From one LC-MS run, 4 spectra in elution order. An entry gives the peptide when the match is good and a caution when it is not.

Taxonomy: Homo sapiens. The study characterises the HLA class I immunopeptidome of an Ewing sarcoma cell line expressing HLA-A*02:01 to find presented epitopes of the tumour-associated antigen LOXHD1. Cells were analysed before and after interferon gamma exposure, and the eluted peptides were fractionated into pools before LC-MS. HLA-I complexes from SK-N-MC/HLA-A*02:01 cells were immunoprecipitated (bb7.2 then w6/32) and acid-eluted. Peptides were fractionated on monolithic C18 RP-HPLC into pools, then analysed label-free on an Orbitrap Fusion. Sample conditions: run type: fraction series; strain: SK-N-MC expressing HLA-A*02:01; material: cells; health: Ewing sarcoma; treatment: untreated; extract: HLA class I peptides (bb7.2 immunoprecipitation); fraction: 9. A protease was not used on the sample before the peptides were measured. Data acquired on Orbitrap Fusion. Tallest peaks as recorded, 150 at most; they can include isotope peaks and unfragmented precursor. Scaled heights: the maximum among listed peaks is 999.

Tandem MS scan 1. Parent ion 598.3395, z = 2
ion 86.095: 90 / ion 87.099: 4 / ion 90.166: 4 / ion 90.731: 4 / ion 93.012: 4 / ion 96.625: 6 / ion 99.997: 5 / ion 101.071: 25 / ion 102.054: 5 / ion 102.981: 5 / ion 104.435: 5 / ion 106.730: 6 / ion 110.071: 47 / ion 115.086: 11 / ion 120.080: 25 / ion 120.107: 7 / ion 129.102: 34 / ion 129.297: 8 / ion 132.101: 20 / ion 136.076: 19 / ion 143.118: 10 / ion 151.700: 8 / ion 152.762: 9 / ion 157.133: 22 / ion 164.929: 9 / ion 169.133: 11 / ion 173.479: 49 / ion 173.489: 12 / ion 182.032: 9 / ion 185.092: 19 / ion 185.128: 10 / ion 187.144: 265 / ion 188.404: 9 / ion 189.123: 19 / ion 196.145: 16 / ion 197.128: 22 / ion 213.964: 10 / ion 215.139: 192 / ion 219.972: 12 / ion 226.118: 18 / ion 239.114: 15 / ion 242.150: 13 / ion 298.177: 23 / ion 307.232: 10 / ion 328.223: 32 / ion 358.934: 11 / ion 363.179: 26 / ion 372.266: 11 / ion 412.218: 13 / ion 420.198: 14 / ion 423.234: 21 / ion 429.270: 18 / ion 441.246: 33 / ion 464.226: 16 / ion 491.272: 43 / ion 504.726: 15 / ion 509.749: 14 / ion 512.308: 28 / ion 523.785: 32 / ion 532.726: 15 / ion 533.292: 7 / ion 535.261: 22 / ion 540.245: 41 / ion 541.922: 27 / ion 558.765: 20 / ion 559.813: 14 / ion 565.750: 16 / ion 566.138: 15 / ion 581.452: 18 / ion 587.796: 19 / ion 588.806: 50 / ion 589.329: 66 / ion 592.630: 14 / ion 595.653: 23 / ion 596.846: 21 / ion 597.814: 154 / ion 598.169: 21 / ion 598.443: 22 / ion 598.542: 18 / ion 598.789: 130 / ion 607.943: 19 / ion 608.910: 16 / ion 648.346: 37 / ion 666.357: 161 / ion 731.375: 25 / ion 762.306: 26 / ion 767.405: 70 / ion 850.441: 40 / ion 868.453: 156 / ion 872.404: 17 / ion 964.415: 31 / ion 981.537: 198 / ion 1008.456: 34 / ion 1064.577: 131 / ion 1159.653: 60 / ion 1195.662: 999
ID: TLLTTPQHTAI
Certainty: confident, 98%
Could also be: none
Modifications: none
Measured neutral mass: 1194.664 Da
Peaks accounted for: precursor+ = 1195.66, a2+ = 187.14, y9+ = 981.54, b2+ = 215.14, y6+ = 666.36, y8+ = 868.45, b10+ = 1064.58, imm L/I = 86.10, y7+ = 767.41, precursor-H2O++ = 589.33, imm H = 110.07, y9++ = 491.27, y8-H2O+ = 850.44, y6-H2O+ = 648.35, y4+ = 441.25, b10-H2O++ = 523.79, b3+ = 328.22, b5-H2O+ = 512.31, int PQH = 363.18, imm Q = 101.07, b2-H2O+ = 197.13, int PQHTA = 535.26, y4-H2O+ = 423.23, y1+ = 132.10, int PQ = 226.12, b4+ = 429.27, int TPQH = 464.23, int HT = 239.11, y2-H2O+ = 185.13, imm L/I isotope = 87.10

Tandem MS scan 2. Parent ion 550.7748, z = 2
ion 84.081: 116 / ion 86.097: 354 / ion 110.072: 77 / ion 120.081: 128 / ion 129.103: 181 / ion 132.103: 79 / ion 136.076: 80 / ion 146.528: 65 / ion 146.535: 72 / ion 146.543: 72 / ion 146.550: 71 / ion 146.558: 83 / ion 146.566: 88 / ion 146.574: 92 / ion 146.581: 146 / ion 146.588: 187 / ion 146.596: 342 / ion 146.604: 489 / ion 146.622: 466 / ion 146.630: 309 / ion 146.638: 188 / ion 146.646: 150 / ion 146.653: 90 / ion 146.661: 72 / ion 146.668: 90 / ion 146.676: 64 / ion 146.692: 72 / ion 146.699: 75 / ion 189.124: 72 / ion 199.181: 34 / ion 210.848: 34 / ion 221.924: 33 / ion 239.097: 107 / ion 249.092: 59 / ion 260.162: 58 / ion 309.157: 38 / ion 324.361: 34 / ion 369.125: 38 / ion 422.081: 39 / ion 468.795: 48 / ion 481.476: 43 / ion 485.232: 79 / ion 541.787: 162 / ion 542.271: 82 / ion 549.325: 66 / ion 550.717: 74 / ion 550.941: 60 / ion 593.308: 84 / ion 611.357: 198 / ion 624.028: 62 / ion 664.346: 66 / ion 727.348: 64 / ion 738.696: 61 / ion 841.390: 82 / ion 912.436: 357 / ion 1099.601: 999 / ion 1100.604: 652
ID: TM[+15.9949]PPNLGNAGL
Certainty: leaning, 80%
Could also be: none
Measured neutral mass: 1099.535 Da
Peaks accounted for: b9+ = 912.44, imm L/I = 86.10, b8+ = 841.39, y1+ = 132.10, y2+ = 189.12, b7+ = 727.35, b2+ = 249.09, y3+ = 260.16

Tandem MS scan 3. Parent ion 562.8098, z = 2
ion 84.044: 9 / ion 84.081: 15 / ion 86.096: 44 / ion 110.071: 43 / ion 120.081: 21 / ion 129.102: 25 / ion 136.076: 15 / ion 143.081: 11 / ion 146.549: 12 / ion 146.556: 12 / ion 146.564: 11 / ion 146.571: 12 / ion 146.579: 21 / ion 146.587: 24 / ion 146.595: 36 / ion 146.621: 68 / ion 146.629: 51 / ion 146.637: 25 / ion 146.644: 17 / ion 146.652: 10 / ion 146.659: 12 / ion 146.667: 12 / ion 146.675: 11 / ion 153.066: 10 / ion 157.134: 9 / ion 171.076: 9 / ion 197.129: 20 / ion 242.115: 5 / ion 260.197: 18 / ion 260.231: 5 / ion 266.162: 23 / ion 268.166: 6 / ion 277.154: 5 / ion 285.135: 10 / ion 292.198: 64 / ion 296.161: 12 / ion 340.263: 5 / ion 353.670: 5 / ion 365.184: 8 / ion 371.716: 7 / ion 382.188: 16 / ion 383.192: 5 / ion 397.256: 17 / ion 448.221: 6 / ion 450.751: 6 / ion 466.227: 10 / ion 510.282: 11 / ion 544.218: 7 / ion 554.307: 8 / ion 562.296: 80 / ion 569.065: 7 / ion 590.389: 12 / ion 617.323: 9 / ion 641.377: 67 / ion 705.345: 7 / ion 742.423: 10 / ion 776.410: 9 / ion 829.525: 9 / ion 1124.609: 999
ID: [-17.0265]-QLASTPFHKL
Certainty: fairly confident, 90%
Could also be: none
Modifications: cyclisation to pyroglutamate on the N-terminus
Measured neutral mass: 1123.605 Da
Peaks accounted for: precursor+ = 1124.61, y5+ = 641.38, imm L/I = 86.10, imm H = 110.07, imm F = 120.08, a2+ = 197.13, y2+ = 260.20, y3+ = 397.26, imm K-NH3 = 84.08, b3+ = 296.16, y6+ = 742.42, b5-H2O+ = 466.23, a1+ = 84.04, b4-H2O+ = 365.18, y6++ = 371.72, y8++ = 450.75, a3+ = 268.17

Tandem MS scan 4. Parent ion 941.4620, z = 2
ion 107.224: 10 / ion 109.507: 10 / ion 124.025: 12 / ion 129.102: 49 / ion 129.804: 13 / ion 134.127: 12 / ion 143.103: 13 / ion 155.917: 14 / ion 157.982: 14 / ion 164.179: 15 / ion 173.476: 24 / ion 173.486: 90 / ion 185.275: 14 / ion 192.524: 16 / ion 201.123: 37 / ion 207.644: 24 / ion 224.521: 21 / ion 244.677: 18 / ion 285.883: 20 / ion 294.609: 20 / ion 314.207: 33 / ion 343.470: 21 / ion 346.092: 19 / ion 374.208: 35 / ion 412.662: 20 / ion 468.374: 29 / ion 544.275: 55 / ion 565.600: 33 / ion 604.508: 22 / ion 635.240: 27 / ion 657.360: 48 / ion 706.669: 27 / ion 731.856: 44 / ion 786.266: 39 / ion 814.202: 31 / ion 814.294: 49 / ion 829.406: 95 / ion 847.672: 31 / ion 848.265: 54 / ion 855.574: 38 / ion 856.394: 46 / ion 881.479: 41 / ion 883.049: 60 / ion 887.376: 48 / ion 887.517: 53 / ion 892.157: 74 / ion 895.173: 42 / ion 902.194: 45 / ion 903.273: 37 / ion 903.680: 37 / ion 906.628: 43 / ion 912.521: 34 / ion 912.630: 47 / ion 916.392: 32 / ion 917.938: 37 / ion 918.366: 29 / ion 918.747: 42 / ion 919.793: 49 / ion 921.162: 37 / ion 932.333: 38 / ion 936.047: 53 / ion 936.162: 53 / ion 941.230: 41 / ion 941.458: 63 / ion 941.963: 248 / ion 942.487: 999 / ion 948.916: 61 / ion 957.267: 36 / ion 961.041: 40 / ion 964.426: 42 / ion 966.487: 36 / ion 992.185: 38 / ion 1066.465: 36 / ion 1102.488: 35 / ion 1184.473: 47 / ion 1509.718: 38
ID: not identified
Measured neutral mass: 1880.909 Da